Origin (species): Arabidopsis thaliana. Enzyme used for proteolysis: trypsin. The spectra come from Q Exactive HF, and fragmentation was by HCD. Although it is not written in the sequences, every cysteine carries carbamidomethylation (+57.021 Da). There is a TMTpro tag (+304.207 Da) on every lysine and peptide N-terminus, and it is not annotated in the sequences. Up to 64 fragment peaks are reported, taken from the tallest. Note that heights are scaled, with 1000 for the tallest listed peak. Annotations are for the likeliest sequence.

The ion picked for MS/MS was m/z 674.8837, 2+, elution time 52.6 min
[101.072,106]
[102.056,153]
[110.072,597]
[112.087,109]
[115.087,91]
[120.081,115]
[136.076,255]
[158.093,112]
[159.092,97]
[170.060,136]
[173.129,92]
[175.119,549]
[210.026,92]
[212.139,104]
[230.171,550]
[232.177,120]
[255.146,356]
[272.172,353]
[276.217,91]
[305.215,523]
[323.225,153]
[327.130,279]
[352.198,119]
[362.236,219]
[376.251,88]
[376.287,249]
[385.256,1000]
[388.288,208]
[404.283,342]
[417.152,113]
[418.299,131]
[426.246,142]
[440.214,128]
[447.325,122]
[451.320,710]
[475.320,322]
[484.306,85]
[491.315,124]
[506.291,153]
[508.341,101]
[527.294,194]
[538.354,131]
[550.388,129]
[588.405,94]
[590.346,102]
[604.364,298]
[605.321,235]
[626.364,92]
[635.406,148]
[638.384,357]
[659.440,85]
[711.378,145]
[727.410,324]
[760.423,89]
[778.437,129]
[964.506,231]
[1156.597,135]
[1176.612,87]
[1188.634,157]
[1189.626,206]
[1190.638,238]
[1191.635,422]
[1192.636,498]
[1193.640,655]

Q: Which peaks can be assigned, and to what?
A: 175.119 (y1 +R), 272.172 (y2 +P), 385.256 (y3 +L), 711.378 (y6 +PND), 362.236 (b1 +G), 475.320 (b2 +I), 638.384 (b3 +Y), 964.506 (b6 +PND), 158.093 (y1-NH3), 255.146 (y2-NH3), 447.325 (a2), 327.130 (internal PND), 440.214 (internal PNDL), 112.087 (imm R-NH3), 136.076 (imm Y), 305.215 (whole tag)

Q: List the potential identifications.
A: GIYPNDLPR
Conf.: 0.99
Not ruled out: none